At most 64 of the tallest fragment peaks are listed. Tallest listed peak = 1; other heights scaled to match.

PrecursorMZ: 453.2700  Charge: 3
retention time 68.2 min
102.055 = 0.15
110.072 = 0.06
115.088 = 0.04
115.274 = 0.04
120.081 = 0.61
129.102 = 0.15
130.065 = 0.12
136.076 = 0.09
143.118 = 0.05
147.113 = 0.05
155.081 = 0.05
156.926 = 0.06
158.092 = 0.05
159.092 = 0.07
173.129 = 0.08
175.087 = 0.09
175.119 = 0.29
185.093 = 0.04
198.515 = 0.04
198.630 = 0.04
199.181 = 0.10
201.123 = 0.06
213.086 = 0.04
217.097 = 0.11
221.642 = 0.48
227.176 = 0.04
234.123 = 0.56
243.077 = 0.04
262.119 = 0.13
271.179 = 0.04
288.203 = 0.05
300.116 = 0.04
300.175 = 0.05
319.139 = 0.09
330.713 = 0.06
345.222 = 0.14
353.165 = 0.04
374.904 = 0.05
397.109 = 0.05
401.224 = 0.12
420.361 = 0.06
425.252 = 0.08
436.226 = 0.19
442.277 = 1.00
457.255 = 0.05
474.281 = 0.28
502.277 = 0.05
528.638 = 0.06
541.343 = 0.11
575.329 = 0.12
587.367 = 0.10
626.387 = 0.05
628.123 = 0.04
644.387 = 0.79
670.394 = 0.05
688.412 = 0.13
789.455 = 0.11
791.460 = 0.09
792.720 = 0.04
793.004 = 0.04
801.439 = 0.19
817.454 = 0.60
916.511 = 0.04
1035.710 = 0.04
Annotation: 175.119 -> y1+ +R, 288.203 -> y2+ +L, 345.222 -> y3+ +G, 442.277 -> y4+ +P, 221.642 -> y4++, 541.343 -> y5+ +V, 271.179 -> y5++, 670.394 -> y6+ +E, 201.123 -> b2+ +SI, 575.329 -> b5+ +RFA, 688.412 -> b6+ +L, 817.454 -> b7+ +E, 158.092 -> y1-NH3+, 425.252 -> y4-NH3+, 173.129 -> a2+, 155.081 -> internal-PG, 102.055 -> E immonium, 120.081 -> F immonium
Candidates, best first:
1. SIRFALEVPGLR, 0.99
Mods: none | Molecular formula: C62H104N18O16 | Monoisotopic mass: 1356.7878 Da | Precursor mass error: +0.3 ppm | Matched intensity: 47% | Bond coverage: 8 of 11 | Source protein: tRNA (guanine(26)-N(2))-dimethyltransferase (TRMT1, Q9NXH9) | Location: 167-178 | Taxon: Homo sapiens | Observed mass: 1356.788 Da
Probable co-eluting peptide: NFGIWLR (2+), giving 262.119 -> b2+, 319.139 -> b3+, 474.281 -> y3+, 587.367 -> y4+, 644.387 -> y5+, 791.460 -> y6+

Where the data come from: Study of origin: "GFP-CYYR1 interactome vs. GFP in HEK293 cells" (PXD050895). Taxonomy: Homo sapiens. Experimental condition: strain: HEK293; material: cell lysate; extract: GFP-Trap affinity pull-down. Protease used: trypsin. Instrument = Q Exactive HF-X; fragmentation = HCD.